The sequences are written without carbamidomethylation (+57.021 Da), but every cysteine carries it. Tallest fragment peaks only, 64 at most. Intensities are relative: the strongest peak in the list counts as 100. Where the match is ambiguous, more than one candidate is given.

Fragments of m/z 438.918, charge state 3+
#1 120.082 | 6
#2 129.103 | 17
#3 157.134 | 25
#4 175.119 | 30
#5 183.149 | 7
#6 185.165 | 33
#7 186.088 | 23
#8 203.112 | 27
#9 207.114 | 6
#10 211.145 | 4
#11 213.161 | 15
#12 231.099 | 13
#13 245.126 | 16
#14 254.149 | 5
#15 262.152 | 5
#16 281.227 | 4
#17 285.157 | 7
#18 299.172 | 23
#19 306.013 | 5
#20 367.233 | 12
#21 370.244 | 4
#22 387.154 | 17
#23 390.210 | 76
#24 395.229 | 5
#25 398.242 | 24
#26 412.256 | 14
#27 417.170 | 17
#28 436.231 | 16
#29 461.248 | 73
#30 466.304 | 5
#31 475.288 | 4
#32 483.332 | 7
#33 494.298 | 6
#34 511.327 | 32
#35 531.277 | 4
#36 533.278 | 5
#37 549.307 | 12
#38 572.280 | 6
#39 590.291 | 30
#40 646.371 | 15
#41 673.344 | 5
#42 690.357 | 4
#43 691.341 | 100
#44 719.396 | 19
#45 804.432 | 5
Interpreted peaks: y1 at 175.12 | a2 at 185.17 | int AN at 186.09 | b2 at 213.16 | int TE at 231.10 | y2-NH3 at 245.13 | y2 at 262.15 | int VAN at 285.16 | int ANL at 299.17 | a4 at 370.24 | y4 at 390.21 | b4 at 398.24 | int ANLI at 412.26 | y5 at 461.25 | a5 at 483.33 | b5-NH3 at 494.30 | b5 at 511.33 | y6-H2O at 572.28 | y6 at 590.29 | y7 at 691.34 | y8 at 804.43
Call: LVANLITEAGASR
Reliability: 99%
Formula: C56H99N17O19; Theoretical neutral mass: 1313.7303 Da; Share of listed intensity explained: 69%; Backbone bonds with an ion: 9 of 12; Source protein: Ribose-phosphate pyrophosphokinase (prsA, Q57BY4); Location: 108-120; Neutral mass: 1313.732 Da

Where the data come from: Sampled organism(s): Brucella abortus. Recorded for this sample: strain: 104-M; material: cells. Digested with trypsin. Acquisition instrument: Q Exactive.